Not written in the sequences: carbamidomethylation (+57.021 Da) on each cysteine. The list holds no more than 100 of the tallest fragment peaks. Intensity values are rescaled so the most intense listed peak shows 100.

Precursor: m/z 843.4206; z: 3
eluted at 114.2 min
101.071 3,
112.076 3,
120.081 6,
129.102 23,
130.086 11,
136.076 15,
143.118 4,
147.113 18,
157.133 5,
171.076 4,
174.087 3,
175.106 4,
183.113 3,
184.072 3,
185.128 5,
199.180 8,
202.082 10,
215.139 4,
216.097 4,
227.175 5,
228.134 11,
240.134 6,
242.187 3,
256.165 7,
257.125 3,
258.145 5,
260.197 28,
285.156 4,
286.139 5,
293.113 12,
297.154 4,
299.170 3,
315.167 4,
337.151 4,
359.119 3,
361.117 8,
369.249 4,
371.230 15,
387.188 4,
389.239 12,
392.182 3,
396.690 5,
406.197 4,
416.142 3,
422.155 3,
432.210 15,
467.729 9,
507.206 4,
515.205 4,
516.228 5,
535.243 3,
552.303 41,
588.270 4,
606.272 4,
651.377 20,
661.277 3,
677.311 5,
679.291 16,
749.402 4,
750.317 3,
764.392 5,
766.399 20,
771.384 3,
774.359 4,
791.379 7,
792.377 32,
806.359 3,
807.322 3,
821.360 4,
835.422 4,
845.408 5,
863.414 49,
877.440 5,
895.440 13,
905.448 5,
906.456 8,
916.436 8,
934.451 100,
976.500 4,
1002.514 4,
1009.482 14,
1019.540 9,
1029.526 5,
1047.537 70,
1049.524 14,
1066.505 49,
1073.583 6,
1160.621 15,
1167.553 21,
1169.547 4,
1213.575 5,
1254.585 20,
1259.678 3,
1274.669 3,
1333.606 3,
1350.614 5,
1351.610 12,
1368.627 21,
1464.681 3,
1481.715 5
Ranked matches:
1) KEEEYLAALLNSTGNEDVYELK [0.99]
Elemental formula: C111H174N26O41
Precursor mass error: +2.8 ppm
Share of listed intensity explained: 84%
Cleavages seen: 20 of 21
Source protein: Fumarate reductase flavoprotein subunit (frdA, A0AAI8MPC7)
Protein positions: 448-469
Measured neutral mass: 2527.240 Da
Order not fixed by the main ion series: K1-E2
Annotated peaks:
934.451  b8
1047.537  b9
1066.505  y9
863.414  b7
552.303  y4
792.377  b6
260.197  y2
129.102  y1-H2O
1167.553  y10
1368.627  y12
651.377  y5
1254.585  y11
766.399  y6
147.113  y1
679.291  b5
371.230  y3-H2O
1160.621  b10
432.210  b7++
136.076  Imm-Y
1009.482  y8
895.440  y7
389.239  y3
1351.610  y12-NH3
293.113  internal EY
228.134  internal LN
130.086  y1-NH3
202.082  internal NS
467.729  b8++
1019.540  a9
906.456  a8
916.436  b8-H2O
199.180  internal LL-CO
256.165  internal LAA
240.134  b2-H2O
185.128  internal LA
157.133  internal LA-CO
1029.526  b9-H2O
516.228  b4
258.145  b2
227.175  internal LL
396.690  b6++
845.408  b7-H2O
1481.715  y13
1350.614  y12-H2O
297.154  internal LNS-H2O
369.249  internal LAAL
774.359  b6-H2O
387.188  b3
315.167  internal LNS
835.422  a7
406.197  internal EYL
507.206  internal EDVY
392.182  internal VYE
242.187  y2-H2O
422.155  internal EEY
1274.669  b11
535.243  internal EEYL
174.087  internal NS-CO
1464.681  y13-NH3
359.119  internal NED
661.277  b5-H2O
416.142  internal GNED
184.072  internal NS-H2O

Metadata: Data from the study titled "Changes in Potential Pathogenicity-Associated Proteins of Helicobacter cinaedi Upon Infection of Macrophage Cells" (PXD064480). The sample originates from Helicobacter cinaedi CCUG 18818 = ATCC BAA-847. Experimental condition: strain: ATCC BAA-847. The enzyme used for digestion was trypsin. The measurements were made on Q Exactive HF.